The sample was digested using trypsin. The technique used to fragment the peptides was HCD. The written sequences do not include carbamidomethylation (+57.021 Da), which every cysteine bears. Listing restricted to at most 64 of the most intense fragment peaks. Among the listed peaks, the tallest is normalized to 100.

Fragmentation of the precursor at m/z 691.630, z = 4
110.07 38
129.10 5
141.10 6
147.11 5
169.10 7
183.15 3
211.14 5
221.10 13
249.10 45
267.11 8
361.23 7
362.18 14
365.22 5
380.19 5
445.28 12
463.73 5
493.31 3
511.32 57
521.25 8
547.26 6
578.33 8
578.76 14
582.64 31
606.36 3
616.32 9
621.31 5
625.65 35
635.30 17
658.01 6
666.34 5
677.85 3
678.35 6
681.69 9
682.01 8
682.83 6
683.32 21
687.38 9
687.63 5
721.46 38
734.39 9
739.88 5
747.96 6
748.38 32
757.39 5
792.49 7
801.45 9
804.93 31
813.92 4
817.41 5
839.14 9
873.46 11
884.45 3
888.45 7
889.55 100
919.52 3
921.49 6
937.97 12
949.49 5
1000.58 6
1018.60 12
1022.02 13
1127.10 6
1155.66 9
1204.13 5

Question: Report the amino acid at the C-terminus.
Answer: K = lysine.

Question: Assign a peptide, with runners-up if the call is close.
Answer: [-17.0265]-QHLGQHNKDDILIIHEPAPLPGPLK, probability 99%

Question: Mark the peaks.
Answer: 110.07 -> Imm-H | 129.10 -> y1-H2O+ | 141.10 -> int. PA-CO | 147.11 -> y1+ | 169.10 -> int. PA | 183.15 -> int. PL-CO | 211.14 -> int. PL | 221.10 -> a2+ | 249.10 -> b2+ | 267.11 -> int. HE | 361.23 -> y7++ | 362.18 -> b3+ | 365.22 -> int. PLPG | 380.19 -> int. IHE | 445.28 -> y9++ | 463.73 -> b8++ | 511.32 -> y5+ | 521.25 -> b9++ | 547.26 -> b5+ | 578.33 -> y11++ | 578.76 -> b10++ | 582.64 -> b15+++ | 625.65 -> b16+++ | 635.30 -> b11++ | 658.01 -> b17+++ | 681.69 -> b18+++ | 682.83 -> b12-H2O++ | 683.32 -> b12-NH3++ | 687.38 -> prec-NH3++++ | 687.63 -> prec-NH3++++ 13C | 721.46 -> y7+ | 739.88 -> b13-NH3++ | 747.96 -> y14++ | 748.38 -> b13++ | 792.49 -> y8+ | 801.45 -> y22+++ | 804.93 -> b14++ | 839.14 -> y23+++ | 873.46 -> b15++ | 889.55 -> y9+ | 919.52 -> y17++ | 937.97 -> b16++ | 1000.58 -> y10-H2O+ | 1018.60 -> y10+ | 1022.02 -> b18++ | 1127.10 -> b20++ | 1155.66 -> y11+ | 1204.13 -> b22++